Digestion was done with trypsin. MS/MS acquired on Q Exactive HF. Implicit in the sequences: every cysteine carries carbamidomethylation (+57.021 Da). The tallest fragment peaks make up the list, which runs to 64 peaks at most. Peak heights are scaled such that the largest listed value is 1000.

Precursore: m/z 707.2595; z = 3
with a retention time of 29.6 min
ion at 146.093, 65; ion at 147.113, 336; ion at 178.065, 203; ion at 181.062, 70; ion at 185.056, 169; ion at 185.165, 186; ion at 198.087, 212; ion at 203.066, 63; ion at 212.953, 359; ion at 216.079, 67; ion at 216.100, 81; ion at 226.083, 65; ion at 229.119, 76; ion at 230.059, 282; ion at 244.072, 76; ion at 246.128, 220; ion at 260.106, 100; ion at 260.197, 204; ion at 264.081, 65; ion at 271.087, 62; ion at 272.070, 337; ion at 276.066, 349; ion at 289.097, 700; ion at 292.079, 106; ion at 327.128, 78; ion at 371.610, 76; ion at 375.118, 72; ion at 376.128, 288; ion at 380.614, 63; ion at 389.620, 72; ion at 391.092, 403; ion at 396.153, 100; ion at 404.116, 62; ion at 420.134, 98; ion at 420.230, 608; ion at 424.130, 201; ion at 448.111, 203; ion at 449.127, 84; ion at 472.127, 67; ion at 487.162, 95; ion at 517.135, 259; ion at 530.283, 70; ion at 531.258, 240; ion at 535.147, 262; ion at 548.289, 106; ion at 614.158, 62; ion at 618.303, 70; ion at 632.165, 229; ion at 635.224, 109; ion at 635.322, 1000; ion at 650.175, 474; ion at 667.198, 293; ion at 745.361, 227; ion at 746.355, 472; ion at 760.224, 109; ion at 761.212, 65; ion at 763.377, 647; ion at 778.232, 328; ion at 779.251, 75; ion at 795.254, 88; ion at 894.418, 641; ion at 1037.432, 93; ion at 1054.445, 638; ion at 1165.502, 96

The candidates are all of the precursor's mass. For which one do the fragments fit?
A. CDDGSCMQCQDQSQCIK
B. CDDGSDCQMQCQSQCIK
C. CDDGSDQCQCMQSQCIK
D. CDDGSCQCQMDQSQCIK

Option C: CDDGSDQCQCMQSQCIK.

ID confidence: confident, 99%
Peak assignments: 147.113 (y(1)); 185.056 (SD-H2O internal); 198.087 (QS-H2O internal); 203.066 (SD internal); 216.100 (QS internal); 260.106 (MQ internal); 260.197 (y(2)); 276.066 (b(2)); 289.097 (QC internal); 292.079 (CM internal); 375.118 (DDGS internal); 376.128 (SQC internal); 391.092 (b(3)); 420.230 (y(3)); 448.111 (b(4)); 449.127 (CQC internal); 517.135 (b(5)-H2O); 531.258 (y(4)-NH3); 535.147 (b(5)); 548.289 (y(4)); 632.165 (b(6)-H2O); 635.322 (y(5)); 650.175 (b(6)); 745.361 (y(6)-H2O); 746.355 (y(6)-NH3); 760.224 (b(7)-H2O); 761.212 (b(7)-NH3); 763.377 (y(6)); 778.232 (b(7)); 894.418 (y(7)); 1037.432 (y(8)-NH3); 1054.445 (y(8))